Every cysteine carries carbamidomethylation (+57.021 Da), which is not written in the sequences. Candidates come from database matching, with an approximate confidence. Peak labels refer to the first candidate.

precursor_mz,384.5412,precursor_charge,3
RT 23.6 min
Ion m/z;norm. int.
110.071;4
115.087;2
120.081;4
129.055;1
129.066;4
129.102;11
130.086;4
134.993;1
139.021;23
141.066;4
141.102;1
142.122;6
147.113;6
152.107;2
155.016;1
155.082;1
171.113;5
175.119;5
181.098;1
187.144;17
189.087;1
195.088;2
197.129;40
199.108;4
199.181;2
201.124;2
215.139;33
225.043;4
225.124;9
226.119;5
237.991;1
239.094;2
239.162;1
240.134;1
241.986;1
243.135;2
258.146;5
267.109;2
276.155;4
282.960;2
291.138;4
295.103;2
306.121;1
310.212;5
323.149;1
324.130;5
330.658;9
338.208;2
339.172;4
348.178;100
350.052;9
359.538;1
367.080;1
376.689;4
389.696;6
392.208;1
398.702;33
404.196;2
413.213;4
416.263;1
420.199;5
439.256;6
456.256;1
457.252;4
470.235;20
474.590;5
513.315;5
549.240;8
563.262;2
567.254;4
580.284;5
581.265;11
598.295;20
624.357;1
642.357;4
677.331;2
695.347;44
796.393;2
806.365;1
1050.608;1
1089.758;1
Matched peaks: 110.071 [imm(H)], 129.102 [y_1-H2O+], 130.086 [y_1-NH3+], 147.113 [y_1+], 171.113 [int. TP-CO], 181.098 [int. TP-H2O], 195.088 [int. GH], 199.108 [int. TP], 215.139 [a_2+], 225.124 [b_2-H2O+], 226.119 [int. PQ], 243.135 [b_2+], 258.146 [y_2-H2O+], 267.109 [int. HE], 276.155 [y_2+], 291.138 [y_5-NH3++], 306.121 [int. GHE-H2O], 323.149 [int. QGH], 324.130 [int. GHE], 338.208 [b_3-H2O+], 339.172 [y_6-H2O++], 348.178 [y_6++], 389.696 [y_7-H2O++], 398.702 [y_7++], 413.213 [y_3+], 420.199 [int. PQGH], 439.256 [b_4-H2O+], 470.235 [y_4+], 549.240 [int. PQGHE], 580.284 [y_5-H2O+], 581.265 [y_5-NH3+], 598.295 [y_5+], 677.331 [y_6-H2O+], 695.347 [y_6+], 796.393 [y_7+]
Likeliest peptide: ELITPQGHEK, 99%
PTMs: none | Calculated mass: 1150.5982 Da | Matched intensity: 66% | Measured neutral mass: 1150.602 Da

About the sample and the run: Source species: Homo sapiens. Method used for fragmentation: HCD.